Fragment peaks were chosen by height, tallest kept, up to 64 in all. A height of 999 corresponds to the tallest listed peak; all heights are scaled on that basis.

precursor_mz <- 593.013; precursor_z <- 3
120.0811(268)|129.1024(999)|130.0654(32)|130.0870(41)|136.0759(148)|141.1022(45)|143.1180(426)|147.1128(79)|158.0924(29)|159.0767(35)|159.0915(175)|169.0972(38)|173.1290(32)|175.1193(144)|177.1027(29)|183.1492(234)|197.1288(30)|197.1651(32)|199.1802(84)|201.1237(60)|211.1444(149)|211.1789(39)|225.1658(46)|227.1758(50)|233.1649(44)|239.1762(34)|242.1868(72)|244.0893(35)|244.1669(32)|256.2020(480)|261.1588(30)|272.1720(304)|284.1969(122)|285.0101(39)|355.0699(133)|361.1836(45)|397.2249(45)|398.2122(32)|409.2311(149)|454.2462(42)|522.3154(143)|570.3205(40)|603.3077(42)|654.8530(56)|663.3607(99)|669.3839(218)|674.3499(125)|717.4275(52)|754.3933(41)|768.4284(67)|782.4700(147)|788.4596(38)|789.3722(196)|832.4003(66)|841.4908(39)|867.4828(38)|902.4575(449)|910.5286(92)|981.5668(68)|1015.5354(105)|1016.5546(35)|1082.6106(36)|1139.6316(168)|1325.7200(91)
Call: IKPLWGTAQLFLHPR
ID confidence: 0.99
Also possible: none in contention
Formula: C86H133N23O18
Backbone bonds with an ion: 12 of 14
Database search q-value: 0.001
Observed mass: 1776.017 Da
Ions assigned: 272.1720 y2 | 120.0811 imm F | 669.3839 y5 | 159.0915 imm W | 1139.6316 y10 | 409.2311 y3 | 782.4700 y6 | 175.1193 y1 | 522.3154 y4 | 663.3607 y11++ | 910.5286 y7 | 1325.7200 y11 | 242.1868 b2 | 981.5668 y8 | 768.4284 y13++ | 654.8530 y11-NH3++ | 397.2249 internal PLW | 454.2462 internal PLWG | 570.3205 y10++ | 1082.6106 y9 | 158.0924 y1-NH3

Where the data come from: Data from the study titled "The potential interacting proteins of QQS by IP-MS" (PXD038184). Source species: Arabidopsis thaliana. Sample details: material: anthers; time: flower stage 12-15; extract: immunoprecipitate. Protease for the digest: trypsin. Fragmentation by HCD; spectra measured on LTQ.